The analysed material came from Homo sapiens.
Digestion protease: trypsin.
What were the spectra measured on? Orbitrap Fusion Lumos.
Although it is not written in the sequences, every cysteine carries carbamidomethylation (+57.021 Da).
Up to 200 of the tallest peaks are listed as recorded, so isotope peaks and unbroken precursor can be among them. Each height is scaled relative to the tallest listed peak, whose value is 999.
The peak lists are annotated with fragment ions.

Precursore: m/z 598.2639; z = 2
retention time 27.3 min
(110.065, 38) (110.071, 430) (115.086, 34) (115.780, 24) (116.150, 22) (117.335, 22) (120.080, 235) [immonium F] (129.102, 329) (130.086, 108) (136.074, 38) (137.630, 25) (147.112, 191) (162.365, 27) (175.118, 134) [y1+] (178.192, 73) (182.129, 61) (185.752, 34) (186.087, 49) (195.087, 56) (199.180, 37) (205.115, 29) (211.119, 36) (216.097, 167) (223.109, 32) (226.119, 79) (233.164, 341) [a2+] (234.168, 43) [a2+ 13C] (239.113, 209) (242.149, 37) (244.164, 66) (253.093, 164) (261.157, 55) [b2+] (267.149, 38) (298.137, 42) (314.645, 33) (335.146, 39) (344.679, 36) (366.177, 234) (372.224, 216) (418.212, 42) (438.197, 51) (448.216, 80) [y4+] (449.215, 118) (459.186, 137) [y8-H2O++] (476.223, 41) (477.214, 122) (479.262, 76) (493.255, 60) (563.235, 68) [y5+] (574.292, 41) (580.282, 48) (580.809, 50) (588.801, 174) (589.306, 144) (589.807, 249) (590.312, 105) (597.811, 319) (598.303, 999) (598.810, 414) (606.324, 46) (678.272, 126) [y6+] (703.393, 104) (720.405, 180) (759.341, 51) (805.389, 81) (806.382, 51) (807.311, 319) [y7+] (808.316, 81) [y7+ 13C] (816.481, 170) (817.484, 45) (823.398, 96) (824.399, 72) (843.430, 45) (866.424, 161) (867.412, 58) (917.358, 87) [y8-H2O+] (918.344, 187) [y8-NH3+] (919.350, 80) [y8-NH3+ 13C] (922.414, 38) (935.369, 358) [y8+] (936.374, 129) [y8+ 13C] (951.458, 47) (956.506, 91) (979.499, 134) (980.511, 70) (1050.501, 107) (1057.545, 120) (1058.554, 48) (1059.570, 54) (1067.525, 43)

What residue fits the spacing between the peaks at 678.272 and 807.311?
The spacing comes out at 129.039. That corresponds to glutamate (E), residue mass 129.043.

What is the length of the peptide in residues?
It contains 10 residues.

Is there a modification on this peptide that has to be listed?
None to report.

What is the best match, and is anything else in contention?
  FLQEDDSADR (near certain)